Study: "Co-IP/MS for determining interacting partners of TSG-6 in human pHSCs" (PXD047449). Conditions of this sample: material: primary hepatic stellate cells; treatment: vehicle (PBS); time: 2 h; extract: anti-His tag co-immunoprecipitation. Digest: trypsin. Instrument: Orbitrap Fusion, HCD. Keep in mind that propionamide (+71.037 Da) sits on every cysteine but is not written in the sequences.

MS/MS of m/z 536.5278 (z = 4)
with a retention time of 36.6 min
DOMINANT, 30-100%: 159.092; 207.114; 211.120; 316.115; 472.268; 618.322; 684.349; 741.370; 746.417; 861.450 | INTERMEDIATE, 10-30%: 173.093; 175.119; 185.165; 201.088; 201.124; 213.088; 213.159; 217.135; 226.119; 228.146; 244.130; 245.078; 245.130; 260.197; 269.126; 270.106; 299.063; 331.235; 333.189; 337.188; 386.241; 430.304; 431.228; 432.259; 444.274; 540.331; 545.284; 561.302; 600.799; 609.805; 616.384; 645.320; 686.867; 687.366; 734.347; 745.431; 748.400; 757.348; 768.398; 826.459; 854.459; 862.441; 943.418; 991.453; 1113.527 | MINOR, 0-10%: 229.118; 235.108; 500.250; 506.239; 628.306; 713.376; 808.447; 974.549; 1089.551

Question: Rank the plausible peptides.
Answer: ARPFPDGLAEDIDKGEVSAR 99%

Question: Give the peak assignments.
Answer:
internal AE-28 173.093
y_1 175.119
internal AE 201.088
internal DI-28 201.124
b_2-17 211.120
internal PD 213.088
internal PF-28 217.135
b_2 228.146
internal DI 229.118
internal DK 244.130
internal ED 245.078
internal PF 245.130
internal AED 316.115
y_3 333.189
y_8(2+) 431.228
y_4 432.259
a_4 444.274
b_4 472.268
y_10(2+) 545.284
y_5 561.302
y_11-18(2+) 600.799
y_11(2+) 609.805
y_6 618.322
y_12(2+) 645.320
b_6 684.349
a_7 713.376
b_7 741.370
y_7 746.417
a_8 826.459
b_8 854.459
y_8 861.450
y_10 1089.551

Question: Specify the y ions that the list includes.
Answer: y1, y3, y4, y5, y6, y7, y8, y10, y11 and y12.

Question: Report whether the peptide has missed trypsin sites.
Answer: 1 (after K14).

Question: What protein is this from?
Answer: Elongation factor 2 (EEF2, P13639), residues 606 to 625.

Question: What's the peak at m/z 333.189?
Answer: m/z 333.189 is labelled y_3, which refers to the last 3 residues (SAR), charge 1+.